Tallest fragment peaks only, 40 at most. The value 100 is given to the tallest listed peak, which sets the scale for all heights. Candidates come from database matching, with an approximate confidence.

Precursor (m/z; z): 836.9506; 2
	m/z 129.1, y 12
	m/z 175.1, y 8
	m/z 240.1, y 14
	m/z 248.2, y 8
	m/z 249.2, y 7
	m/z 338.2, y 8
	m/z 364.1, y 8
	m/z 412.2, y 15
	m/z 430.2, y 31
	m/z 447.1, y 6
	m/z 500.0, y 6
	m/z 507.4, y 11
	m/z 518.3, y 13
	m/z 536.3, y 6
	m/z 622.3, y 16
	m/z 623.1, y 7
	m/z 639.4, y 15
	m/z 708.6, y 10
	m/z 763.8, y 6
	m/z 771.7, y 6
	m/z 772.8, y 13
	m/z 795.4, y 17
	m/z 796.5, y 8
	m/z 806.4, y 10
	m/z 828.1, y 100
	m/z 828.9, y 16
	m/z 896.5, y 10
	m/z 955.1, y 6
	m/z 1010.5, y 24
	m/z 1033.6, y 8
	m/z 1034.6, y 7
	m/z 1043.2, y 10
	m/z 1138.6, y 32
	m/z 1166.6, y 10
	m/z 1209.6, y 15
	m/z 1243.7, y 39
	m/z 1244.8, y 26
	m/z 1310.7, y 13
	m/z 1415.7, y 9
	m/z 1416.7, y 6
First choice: EKGDPLNIAIDKMTK, 99%
Molecular formula: C72H125N19O24S | Explained intensity: 61% | Backbone bonds with an ion: 6 of 14 | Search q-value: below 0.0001 | Organism: Mus musculus | Stretches of unproven order: G3-D4, P5-I8, A9-D11, K12-M13, T14-K15
Matched peaks: 129.1: y1-18, 240.1: b2-18, 248.2: y2, 412.2: b4-18, 430.2: b4, 507.4: y4, 622.3: y5 or b6-18, 708.6: y13^2, 772.8: y14^2, 806.4: y7, 828.1: prec-18^2, 1138.6: a11, 1166.6: b11, 1243.7: y11, 1244.8: y11 isotope, 1415.7: y13, 1416.7: y13 isotope

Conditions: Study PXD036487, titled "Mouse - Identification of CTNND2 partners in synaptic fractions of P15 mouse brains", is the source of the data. Taxonomy: Mus musculus. The sample: strain: Swiss; material: brain synaptic membrane fraction; time: postnatal day 15. Protease used: trypsin. Run on Orbitrap Fusion, fragmented with HCD. MS2 resolution: low (0.5 m/z tolerance).